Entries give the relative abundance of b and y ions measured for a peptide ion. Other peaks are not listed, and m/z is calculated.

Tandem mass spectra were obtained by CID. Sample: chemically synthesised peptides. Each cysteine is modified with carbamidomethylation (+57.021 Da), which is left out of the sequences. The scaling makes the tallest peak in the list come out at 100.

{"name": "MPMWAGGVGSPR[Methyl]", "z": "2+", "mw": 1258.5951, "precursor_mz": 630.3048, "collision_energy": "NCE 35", "peaks": [
  {"mz": 189.135, "rel": 2.0, "label": "y1"},
  {"mz": 229.101, "rel": 5.0, "label": "b2"},
  {"mz": 286.187, "rel": 9.0, "label": "y2"},
  {"mz": 357.698, "rel": 1.0, "label": "y8 2+"},
  {"mz": 360.141, "rel": 24.0, "label": "b3"},
  {"mz": 373.219, "rel": 12.0, "label": "y3"},
  {"mz": 430.241, "rel": 42.0, "label": "y4"},
  {"mz": 450.738, "rel": 2.0, "label": "y9 2+"},
  {"mz": 516.258, "rel": 18.0, "label": "y10 2+"},
  {"mz": 529.309, "rel": 17.0, "label": "y5"},
  {"mz": 546.220, "rel": 31.0, "label": "b4"},
  {"mz": 564.785, "rel": 74.0, "label": "y11 2+"},
  {"mz": 586.331, "rel": 24.0, "label": "y6"},
  {"mz": 617.257, "rel": 34.0, "label": "b5"},
  {"mz": 643.352, "rel": 90.0, "label": "y7"},
  {"mz": 674.279, "rel": 9.0, "label": "b6"},
  {"mz": 714.389, "rel": 100.0, "label": "y8"},
  {"mz": 731.300, "rel": 7.0, "label": "b7"},
  {"mz": 830.369, "rel": 20.0, "label": "b8"},
  {"mz": 887.390, "rel": 7.0, "label": "b9"},
  {"mz": 900.469, "rel": 57.0, "label": "y9"},
  {"mz": 974.422, "rel": 5.0, "label": "b10"},
  {"mz": 1031.509, "rel": 23.0, "label": "y10"},
  {"mz": 1071.475, "rel": 3.0, "label": "b11"},
  {"mz": 1128.562, "rel": 8.0, "label": "y11"}
]}

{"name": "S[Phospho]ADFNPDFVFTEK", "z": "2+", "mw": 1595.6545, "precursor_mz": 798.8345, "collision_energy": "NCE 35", "peaks": [
  {"mz": 239.043, "rel": 3.0, "label": "b2"},
  {"mz": 354.070, "rel": 12.0, "label": "b3"},
  {"mz": 377.203, "rel": 7.0, "label": "y3"},
  {"mz": 501.138, "rel": 6.0, "label": "b4"},
  {"mz": 524.271, "rel": 23.0, "label": "y4"},
  {"mz": 548.769, "rel": 1.0, "label": "y9 2+"},
  {"mz": 615.181, "rel": 19.0, "label": "b5"},
  {"mz": 622.303, "rel": 5.0, "label": "y10 2+"},
  {"mz": 623.340, "rel": 12.0, "label": "y5"},
  {"mz": 679.817, "rel": 5.0, "label": "y11 2+"},
  {"mz": 712.234, "rel": 3.0, "label": "b6"},
  {"mz": 715.335, "rel": 2.0, "label": "y12 2+"},
  {"mz": 770.408, "rel": 15.0, "label": "y6"},
  {"mz": 885.435, "rel": 3.0, "label": "y7"},
  {"mz": 974.329, "rel": 3.0, "label": "b8"},
  {"mz": 982.488, "rel": 100.0, "label": "y8"},
  {"mz": 1073.398, "rel": 5.0, "label": "b9"},
  {"mz": 1096.531, "rel": 26.0, "label": "y9"},
  {"mz": 1220.466, "rel": 2.0, "label": "b10"},
  {"mz": 1243.599, "rel": 10.0, "label": "y10"},
  {"mz": 1358.626, "rel": 2.0, "label": "y11"}
]}

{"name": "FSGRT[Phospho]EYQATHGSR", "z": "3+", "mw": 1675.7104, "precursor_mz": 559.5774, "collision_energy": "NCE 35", "peaks": [
  {"mz": 175.119, "rel": 5.0, "label": "y1"},
  {"mz": 228.619, "rel": 30.0, "label": "y4 2+"},
  {"mz": 235.108, "rel": 6.0, "label": "b2"},
  {"mz": 262.151, "rel": 5.0, "label": "y2"},
  {"mz": 279.143, "rel": 15.0, "label": "y5 2+"},
  {"mz": 292.129, "rel": 5.0, "label": "b3"},
  {"mz": 314.662, "rel": 18.0, "label": "y6 2+"},
  {"mz": 319.172, "rel": 54.0, "label": "y3"},
  {"mz": 378.691, "rel": 13.0, "label": "y7 2+"},
  {"mz": 379.647, "rel": 3.0, "label": "b6 2+"},
  {"mz": 448.230, "rel": 11.0, "label": "b4"},
  {"mz": 456.231, "rel": 87.0, "label": "y4"},
  {"mz": 460.223, "rel": 45.0, "label": "y8 2+"},
  {"mz": 461.179, "rel": 8.0, "label": "b7 2+"},
  {"mz": 524.744, "rel": 46.0, "label": "y9 2+"},
  {"mz": 557.279, "rel": 1.0, "label": "y5"},
  {"mz": 611.250, "rel": 11.0, "label": "b10 2+"},
  {"mz": 615.251, "rel": 3.0, "label": "y10 2+"},
  {"mz": 628.316, "rel": 100.0, "label": "y6"},
  {"mz": 629.244, "rel": 34.0, "label": "b5"},
  {"mz": 679.780, "rel": 13.0, "label": "b11 2+"},
  {"mz": 693.302, "rel": 4.0, "label": "y11 2+"},
  {"mz": 708.291, "rel": 8.0, "label": "b12 2+"},
  {"mz": 721.812, "rel": 37.0, "label": "y12 2+"},
  {"mz": 751.807, "rel": 6.0, "label": "b13 2+"},
  {"mz": 756.375, "rel": 22.0, "label": "y7"},
  {"mz": 758.287, "rel": 17.0, "label": "b6"},
  {"mz": 765.328, "rel": 27.0, "label": "y13 2+"},
  {"mz": 919.438, "rel": 2.0, "label": "y8"},
  {"mz": 921.350, "rel": 14.0, "label": "b7"},
  {"mz": 1049.409, "rel": 10.0, "label": "b8"},
  {"mz": 1120.446, "rel": 6.0, "label": "b9"},
  {"mz": 1221.494, "rel": 1.0, "label": "b10"}
]}

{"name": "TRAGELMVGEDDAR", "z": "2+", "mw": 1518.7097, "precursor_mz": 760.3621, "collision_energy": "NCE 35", "peaks": [
  {"mz": 246.156, "rel": 35.0, "label": "y2"},
  {"mz": 258.156, "rel": 1.0, "label": "b2"},
  {"mz": 361.183, "rel": 12.0, "label": "y3"},
  {"mz": 446.695, "rel": 2.0, "label": "y8 2+"},
  {"mz": 458.239, "rel": 2.0, "label": "b9 2+"},
  {"mz": 476.210, "rel": 7.0, "label": "y4"},
  {"mz": 503.237, "rel": 2.0, "label": "y9 2+"},
  {"mz": 515.257, "rel": 11.0, "label": "b5"},
  {"mz": 522.761, "rel": 1.0, "label": "b10 2+"},
  {"mz": 567.758, "rel": 2.0, "label": "y10 2+"},
  {"mz": 580.274, "rel": 1.0, "label": "b11 2+"},
  {"mz": 596.269, "rel": 2.0, "label": "y11 2+"},
  {"mz": 605.253, "rel": 2.0, "label": "y5"},
  {"mz": 628.341, "rel": 7.0, "label": "b6"},
  {"mz": 631.788, "rel": 2.0, "label": "y12 2+"},
  {"mz": 637.788, "rel": 3.0, "label": "b12 2+"},
  {"mz": 662.274, "rel": 6.0, "label": "y6"},
  {"mz": 709.838, "rel": 3.0, "label": "y13 2+"},
  {"mz": 858.450, "rel": 6.0, "label": "b8"},
  {"mz": 892.383, "rel": 7.0, "label": "y8"},
  {"mz": 1005.467, "rel": 11.0, "label": "y9"},
  {"mz": 1044.514, "rel": 10.0, "label": "b10"},
  {"mz": 1134.510, "rel": 2.0, "label": "y10"},
  {"mz": 1159.541, "rel": 23.0, "label": "b11"},
  {"mz": 1191.531, "rel": 3.0, "label": "y11"},
  {"mz": 1262.568, "rel": 8.0, "label": "y12"},
  {"mz": 1274.568, "rel": 100.0, "label": "b12"},
  {"mz": 1345.605, "rel": 4.0, "label": "b13"}
]}

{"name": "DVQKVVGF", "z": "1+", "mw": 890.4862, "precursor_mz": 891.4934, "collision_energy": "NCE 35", "peaks": [
  {"mz": 343.161, "rel": 13.0, "label": "b3"},
  {"mz": 471.256, "rel": 19.0, "label": "b4"},
  {"mz": 549.340, "rel": 6.0, "label": "y5"},
  {"mz": 570.325, "rel": 74.0, "label": "b5"},
  {"mz": 669.393, "rel": 100.0, "label": "b6"},
  {"mz": 677.398, "rel": 4.0, "label": "y6"},
  {"mz": 726.414, "rel": 26.0, "label": "b7"},
  {"mz": 776.466, "rel": 5.0, "label": "y7"}
]}

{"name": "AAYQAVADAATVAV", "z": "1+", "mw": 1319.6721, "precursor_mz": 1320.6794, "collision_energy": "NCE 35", "peaks": [
  {"mz": 790.373, "rel": 4.8, "label": "b8"},
  {"mz": 861.410, "rel": 19.0, "label": "b9"},
  {"mz": 932.447, "rel": 52.4, "label": "b10"},
  {"mz": 1015.542, "rel": 47.6, "label": "y11"},
  {"mz": 1033.495, "rel": 28.6, "label": "b11"},
  {"mz": 1132.563, "rel": 100.0, "label": "b12"},
  {"mz": 1203.600, "rel": 57.1, "label": "b13"}
]}